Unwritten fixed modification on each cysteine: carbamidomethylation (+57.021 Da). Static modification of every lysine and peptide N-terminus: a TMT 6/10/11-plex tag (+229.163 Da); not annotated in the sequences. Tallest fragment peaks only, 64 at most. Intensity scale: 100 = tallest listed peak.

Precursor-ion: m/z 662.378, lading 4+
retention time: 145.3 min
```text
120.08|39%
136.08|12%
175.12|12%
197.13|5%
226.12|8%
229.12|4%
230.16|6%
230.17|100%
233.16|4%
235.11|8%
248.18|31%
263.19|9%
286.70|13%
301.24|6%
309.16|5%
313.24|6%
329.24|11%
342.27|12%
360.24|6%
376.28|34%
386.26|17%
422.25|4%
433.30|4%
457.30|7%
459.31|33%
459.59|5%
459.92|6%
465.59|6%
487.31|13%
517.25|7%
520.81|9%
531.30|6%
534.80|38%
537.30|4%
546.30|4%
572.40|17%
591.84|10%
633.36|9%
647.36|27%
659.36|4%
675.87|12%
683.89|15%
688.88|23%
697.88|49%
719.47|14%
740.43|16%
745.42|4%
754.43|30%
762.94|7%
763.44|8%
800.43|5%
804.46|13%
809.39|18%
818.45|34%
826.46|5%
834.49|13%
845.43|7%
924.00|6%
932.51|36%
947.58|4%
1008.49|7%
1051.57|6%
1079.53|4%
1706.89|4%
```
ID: VQTERPQPQTLQLDFLM[+15.9949]K
Probability: 0.90
Close rivals: nothing close
Mods: oxidation on M17
Chemical formula: C112[13C]8H198N28[15N]2O34S
Calculated monoisotopic mass: 2645.4617 Da
Share of listed intensity explained: 60%
Backbone bonds with an ion: 10 of 17
Precursor neutral mass: 2645.483 Da
Order not shown by the fragments: T3-R5, P6-Q7, P8-Q9, L13-D14, F15-M17
Marked peaks:
mz,ion
376.28,y1
329.24,b1
457.30,b2
422.25,b5++
534.80,b7++
647.36,b9++
697.88,b10++
754.43,b11++
818.45,b12++
932.51,b14++
459.31,y2-CH4SO
572.40,y3-CH4SO
719.47,y4-CH4SO
834.49,y5-CH4SO
947.58,y6-CH4SO
826.46,b5-NH3
1051.57,b7-NH3
688.88,b10-H2O++
745.42,b11-H2O++
924.00,b14-NH3++
301.24,a1
120.08,imm(F)
230.17,whole tag

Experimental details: Taxonomy: Homo sapiens. Conditions of this sample: material: lung tissue; clinical group: never-smoker lung adenocarcinoma without EGFR or ALK alteration; extract: tryptic peptides, high-pH reversed-phase fraction, global proteome; fraction: 17. The digest was prepared with trypsin. For these measurements the instrument was Q Exactive and fragmentation was done by HCD.